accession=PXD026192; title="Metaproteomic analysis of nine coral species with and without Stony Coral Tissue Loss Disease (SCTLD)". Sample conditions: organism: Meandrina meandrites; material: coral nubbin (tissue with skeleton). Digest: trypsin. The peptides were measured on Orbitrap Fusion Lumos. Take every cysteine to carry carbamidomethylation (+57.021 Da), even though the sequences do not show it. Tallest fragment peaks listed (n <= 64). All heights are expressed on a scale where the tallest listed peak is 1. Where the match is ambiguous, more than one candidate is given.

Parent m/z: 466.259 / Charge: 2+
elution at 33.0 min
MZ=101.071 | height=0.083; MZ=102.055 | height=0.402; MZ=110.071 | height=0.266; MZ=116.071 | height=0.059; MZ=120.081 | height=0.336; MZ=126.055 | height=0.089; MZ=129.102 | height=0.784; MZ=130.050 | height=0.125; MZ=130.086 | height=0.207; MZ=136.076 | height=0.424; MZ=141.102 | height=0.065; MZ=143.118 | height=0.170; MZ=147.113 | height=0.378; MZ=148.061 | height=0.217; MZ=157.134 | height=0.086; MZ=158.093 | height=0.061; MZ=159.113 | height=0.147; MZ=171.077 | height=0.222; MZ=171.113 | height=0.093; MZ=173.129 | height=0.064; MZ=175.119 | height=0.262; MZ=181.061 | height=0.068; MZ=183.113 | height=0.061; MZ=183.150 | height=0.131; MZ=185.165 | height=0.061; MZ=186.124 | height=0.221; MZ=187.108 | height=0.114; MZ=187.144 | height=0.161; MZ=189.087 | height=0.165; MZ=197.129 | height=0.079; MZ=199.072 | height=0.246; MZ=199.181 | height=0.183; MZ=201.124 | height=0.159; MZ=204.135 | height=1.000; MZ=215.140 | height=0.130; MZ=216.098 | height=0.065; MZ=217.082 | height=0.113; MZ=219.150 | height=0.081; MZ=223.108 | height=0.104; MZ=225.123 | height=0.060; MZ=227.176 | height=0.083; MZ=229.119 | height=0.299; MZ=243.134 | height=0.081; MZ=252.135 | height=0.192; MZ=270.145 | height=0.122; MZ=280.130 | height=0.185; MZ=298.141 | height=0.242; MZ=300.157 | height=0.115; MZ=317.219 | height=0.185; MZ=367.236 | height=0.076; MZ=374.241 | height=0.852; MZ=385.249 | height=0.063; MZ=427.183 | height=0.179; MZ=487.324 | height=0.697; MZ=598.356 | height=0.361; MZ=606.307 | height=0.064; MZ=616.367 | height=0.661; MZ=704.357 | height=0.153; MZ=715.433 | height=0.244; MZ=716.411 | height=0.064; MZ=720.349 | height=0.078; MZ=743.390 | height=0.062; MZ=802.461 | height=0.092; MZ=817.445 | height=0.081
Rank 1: ESVELGIGK, probability 99%
Modified residues: none
Chemical formula: C40H70N10O15
Monoisotopic mass: 930.5022 Da
Matched intensity: 64%
Cleavages seen: 8 of 8
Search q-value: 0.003
Observed mass: 930.503 Da
Residues whose order the peaks leave open: none
Identified fragments: 102.055 (a1+), 129.102 (y1-H2O+), 130.086 (y1-NH3+), 143.118 (internal LG-CO), 147.113 (y1+), 171.113 (internal LG), 186.124 (y2-H2O+), 187.108 (y2-NH3+), 189.087 (a2+), 199.072 (b2-H2O+), 201.124 (internal VE-CO), 204.135 (y2+), 215.140 (internal EL-CO), 217.082 (b2+), 225.123 (internal EL-H2O), 229.119 (internal VE), 243.134 (internal EL), 298.141 (b3-H2O+), 300.157 (internal ELG), 317.219 (y3+), 374.241 (y4+), 427.183 (b4-H2O+), 487.324 (y5+), 598.356 (y6-H2O+), 616.367 (y6+), 715.433 (y7+), 802.461 (y8+)